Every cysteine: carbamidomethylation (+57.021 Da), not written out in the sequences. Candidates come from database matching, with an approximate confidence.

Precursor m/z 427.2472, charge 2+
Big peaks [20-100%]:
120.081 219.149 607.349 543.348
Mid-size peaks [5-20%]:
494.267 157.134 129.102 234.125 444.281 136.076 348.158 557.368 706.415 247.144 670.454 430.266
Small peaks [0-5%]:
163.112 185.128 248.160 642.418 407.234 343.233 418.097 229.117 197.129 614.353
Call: FVISM(ox)IK
Probability: 99%
Other contenders: -
Chemical formula: C40H68N8O10S | Calculated monoisotopic mass: 852.4779 Da | Matched intensity: 78% | Measured neutral mass: 852.480 Da | Residues whose order the peaks leave open: M5-K7
Peaks accounted for: [(407.234, "y3"), (494.267, "y4"), (607.349, "y5"), (706.415, "y6"), (247.144, "b2"), (129.102, "y1-H2O"), (343.233, "y3-CH4SO"), (430.266, "y4-CH4SO"), (543.348, "y5-CH4SO"), (642.418, "y6-CH4SO"), (219.149, "a2"), (348.158, "int ISM(ox)"), (120.081, "imm(F)")]

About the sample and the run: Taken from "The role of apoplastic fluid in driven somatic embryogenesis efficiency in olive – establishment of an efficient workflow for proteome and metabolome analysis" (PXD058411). Species of origin: Olea europaea subsp. europaea. The proteins had been digested by trypsin. Instrument = Orbitrap Exploris 240.